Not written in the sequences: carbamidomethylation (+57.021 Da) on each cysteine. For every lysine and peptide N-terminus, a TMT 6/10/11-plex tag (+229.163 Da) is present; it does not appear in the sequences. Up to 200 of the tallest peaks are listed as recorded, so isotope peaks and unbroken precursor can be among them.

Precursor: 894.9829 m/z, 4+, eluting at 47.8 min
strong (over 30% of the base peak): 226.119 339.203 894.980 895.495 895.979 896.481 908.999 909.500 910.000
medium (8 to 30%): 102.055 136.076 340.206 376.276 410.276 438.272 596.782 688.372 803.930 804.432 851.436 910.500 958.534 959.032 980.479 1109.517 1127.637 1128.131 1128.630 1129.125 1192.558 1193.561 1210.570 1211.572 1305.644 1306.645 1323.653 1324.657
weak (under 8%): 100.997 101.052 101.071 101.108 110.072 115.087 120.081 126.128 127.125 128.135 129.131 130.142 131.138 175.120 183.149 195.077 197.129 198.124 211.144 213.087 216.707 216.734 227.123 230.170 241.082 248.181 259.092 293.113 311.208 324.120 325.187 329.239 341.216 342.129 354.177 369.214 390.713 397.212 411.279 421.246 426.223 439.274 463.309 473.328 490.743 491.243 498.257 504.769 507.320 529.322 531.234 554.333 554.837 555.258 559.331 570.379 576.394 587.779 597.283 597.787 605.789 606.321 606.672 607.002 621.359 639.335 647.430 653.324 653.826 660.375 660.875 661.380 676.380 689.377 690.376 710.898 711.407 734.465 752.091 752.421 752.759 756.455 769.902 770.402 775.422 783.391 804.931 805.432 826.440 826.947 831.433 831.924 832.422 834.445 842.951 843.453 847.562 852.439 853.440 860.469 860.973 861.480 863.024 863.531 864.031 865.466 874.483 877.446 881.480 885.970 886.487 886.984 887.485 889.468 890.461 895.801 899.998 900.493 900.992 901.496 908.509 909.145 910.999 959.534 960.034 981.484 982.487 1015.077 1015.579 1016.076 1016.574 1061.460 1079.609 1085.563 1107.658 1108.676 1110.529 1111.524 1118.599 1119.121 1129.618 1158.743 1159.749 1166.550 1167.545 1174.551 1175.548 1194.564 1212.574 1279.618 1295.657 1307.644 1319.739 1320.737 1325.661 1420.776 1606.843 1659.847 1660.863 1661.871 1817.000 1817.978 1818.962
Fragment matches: y1 +K (376.276), y2 +M (507.320), y3 +N (621.359), y5 +KE (1107.658), y5^2 (554.333), y7 +PD (1319.739), y7^2 (660.375), y8 +T (1420.776), y8^2 (710.898), y9^2 +E (775.422), y10 +G (1606.843), y10^2 (803.930), y11^2 +I (860.469), y12 +P (1817.000), y12^2 (908.999), y13^2 +V (958.534), y14^2 +L (1015.077), y16^2 +PQ (1127.637), y16^3 (752.091), b1 +V (329.239), b3 +TE (559.331), b4 +E (688.372), b5 +Y (851.436), b6 +E (980.479), b7 +E (1109.517), b8 +T (1210.570), b9 +I (1323.653), y12-18^2 (899.998), y16-17^2 (1119.121), b8-18 (1192.558), b9-18 (1305.644), a9 (1295.657), precursor^4 (894.980), internal IP-28 (183.149), internal VP (197.129), internal PQ-28 (198.124), internal IP (211.144), internal PD (213.087), internal PQ (226.119), internal EE-18 (241.082), internal EE (259.092), internal EY (293.113), internal IPQ (339.203), internal QLV (341.216), internal PIGE (397.212), internal PQLV (438.272), internal PIGET (498.257), imm(Q) (101.071), imm(E) (102.055), imm(Y) (136.076), intact tag (230.170), reporter (126.128), reporter (127.125), reporter (128.135), reporter (129.131), reporter (130.142), reporter (131.138), internal PQ M+1 (227.123), internal IPQ M+1 (340.206), internal PQLV M+1 (439.274), y5^2 M+1 (554.837), y7^2 M+1 (660.875), y7^2 M+2 (661.380), b4 M+1 (689.377), b4 M+2 (690.376), y16^3 M+1 (752.421), y16^3 M+2 (752.759), y10^2 M+1 (804.432), y10^2 M+2 (804.931), y10^2 M+3 (805.432), b5 M+1 (852.439), b5 M+2 (853.440), y11^2 M+1 (860.973), y11^2 M+2 (861.480), y12-18^2 M+1 (900.493), y12-18^2 M+2 (900.992), y12-18^2 M+3 (901.496), y12^2 M+1 (909.500), y12^2 M+2 (910.000), y12^2 M+3 (910.500), y13^2 M+1 (959.032), y13^2 M+2 (959.534), y13^2 M+3 (960.034), b6 M+1 (981.484), b6 M+2 (982.487), y14^2 M+1 (1015.579), y14^2 M+2 (1016.076), y14^2 M+3 (1016.574), b7 M+1 (1110.529), b7 M+2 (1111.524), y16^2 M+1 (1128.131), y16^2 M+2 (1128.630), y16^2 M+3 (1129.125), b8-18 M+1 (1193.561), b8-18 M+2 (1194.564), b8 M+1 (1211.572), b8 M+2 (1212.574), b9-18 M+1 (1306.645), b9-18 M+2 (1307.644), y7 M+1 (1320.737), b9 M+1 (1324.657), b9 M+2 (1325.661)
Matches: {"VTEEYEETIPQLVPIGETPDKENMK": "near certain, 99%"}
Modifications: only the fixed ones | Formula: C150[13C]12H261N32[15N]3O52S | Monoisotopic mass: 3575.8889 Da | Mass error: +3.8 ppm | Bonds covered: 20 of 24 | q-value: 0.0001 | Neutral mass: 3575.902 Da | Order not fixed by the main ion series: T2-E3, P10-Q11, P19-D20, K21-E22

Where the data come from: Derived from Rattus norvegicus. Enzyme: trypsin. Acquisition details: instrument Q Exactive HF, fragmentation HCD.